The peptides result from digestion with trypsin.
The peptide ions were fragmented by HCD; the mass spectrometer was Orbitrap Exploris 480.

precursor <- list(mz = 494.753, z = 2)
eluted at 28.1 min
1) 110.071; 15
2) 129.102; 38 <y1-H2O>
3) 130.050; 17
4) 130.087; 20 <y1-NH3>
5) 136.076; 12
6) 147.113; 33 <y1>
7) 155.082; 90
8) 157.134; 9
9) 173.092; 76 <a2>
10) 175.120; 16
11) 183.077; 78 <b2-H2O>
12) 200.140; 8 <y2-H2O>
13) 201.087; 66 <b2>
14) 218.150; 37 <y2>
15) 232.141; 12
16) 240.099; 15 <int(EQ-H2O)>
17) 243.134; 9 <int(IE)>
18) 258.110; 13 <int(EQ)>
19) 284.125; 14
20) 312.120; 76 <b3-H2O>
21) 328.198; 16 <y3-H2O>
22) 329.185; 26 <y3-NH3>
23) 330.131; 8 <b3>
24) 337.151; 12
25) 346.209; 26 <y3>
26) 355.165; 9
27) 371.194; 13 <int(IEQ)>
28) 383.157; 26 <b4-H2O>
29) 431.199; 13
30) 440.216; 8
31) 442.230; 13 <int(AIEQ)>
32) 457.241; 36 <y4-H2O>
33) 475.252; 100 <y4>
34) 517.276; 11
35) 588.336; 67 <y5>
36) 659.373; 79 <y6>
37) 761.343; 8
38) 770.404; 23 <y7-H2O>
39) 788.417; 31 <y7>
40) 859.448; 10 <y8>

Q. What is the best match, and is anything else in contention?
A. {"EAEAIEQAK": "almost certain"}

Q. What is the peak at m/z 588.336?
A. The peak at m/z 588.336 is y5: the last 5 residues (IEQAK), charge 1+.

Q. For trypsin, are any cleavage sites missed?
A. None.

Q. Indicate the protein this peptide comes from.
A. Bombyx homolog of P-element somatic inhibitor (BmPSI, A8R081), residues 561 to 569 (not unique: other genes encoding it, 1).